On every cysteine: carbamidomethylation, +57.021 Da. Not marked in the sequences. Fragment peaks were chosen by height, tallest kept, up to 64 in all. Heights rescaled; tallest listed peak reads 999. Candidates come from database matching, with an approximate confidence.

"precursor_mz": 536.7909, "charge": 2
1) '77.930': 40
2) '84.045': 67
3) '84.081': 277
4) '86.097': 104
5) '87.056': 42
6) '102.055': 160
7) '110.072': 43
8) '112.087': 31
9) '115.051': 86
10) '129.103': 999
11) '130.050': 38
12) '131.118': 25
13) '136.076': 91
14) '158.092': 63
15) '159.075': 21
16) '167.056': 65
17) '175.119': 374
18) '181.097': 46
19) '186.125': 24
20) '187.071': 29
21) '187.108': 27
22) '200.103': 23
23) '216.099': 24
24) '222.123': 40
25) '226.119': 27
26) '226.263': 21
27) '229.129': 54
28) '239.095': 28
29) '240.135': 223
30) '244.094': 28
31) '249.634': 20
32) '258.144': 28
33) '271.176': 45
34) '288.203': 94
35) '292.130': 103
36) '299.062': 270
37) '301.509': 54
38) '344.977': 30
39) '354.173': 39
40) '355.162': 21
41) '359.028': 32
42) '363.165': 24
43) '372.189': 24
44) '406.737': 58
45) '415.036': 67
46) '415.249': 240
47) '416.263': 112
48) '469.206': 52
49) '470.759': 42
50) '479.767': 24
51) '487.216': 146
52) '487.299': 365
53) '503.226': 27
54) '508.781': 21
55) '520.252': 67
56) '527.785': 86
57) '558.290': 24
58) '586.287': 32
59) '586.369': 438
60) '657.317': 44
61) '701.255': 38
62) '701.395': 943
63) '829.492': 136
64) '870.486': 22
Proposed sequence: GGEKDVAQIR
How sure: 0.99
Chemical formula: C44H77N15O16 | Mass error: -0.0 ppm | Explained intensity: 65% | Bond coverage: 8 of 9 | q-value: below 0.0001 | Taxon: Streptomyces peucetius | Observed mass: 1071.567 Da | Stretches of unproven order: none
Ions assigned:
y1: 175.119
y2: 288.203
y3: 416.263
y4: 487.299
y5: 586.369
y6: 701.395
y7: 829.492
y7²⁺: 415.249
y8²⁺: 479.767
b2: 115.051
b3: 244.094
b4: 372.189
b5: 487.216
b6: 586.287
b7: 657.317
y1-NH3: 158.092
y2-NH3: 271.176
y7-NH3²⁺: 406.737
b4-NH3: 355.162
b5-H2O: 469.206
a2: 87.056
a3: 216.099
a6: 558.290
p-H2O²⁺: 527.785
internal-GE-CO: 159.075
internal-GE: 187.071
internal-AQ: 200.103
internal-EK-H2O: 240.135
internal-EK: 258.144
Imm-E-H2O: 84.045
Imm-K-NH3: 84.081
Imm-L/I: 86.097
Imm-E: 102.055
Imm-R-NH3: 112.087

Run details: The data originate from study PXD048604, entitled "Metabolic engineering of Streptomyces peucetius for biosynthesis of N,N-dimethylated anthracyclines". Derived from Streptomyces peucetius subsp. caesius. The digest was prepared with trypsin. Instrument used: Q Exactive HF. Fragmentation used: HCD.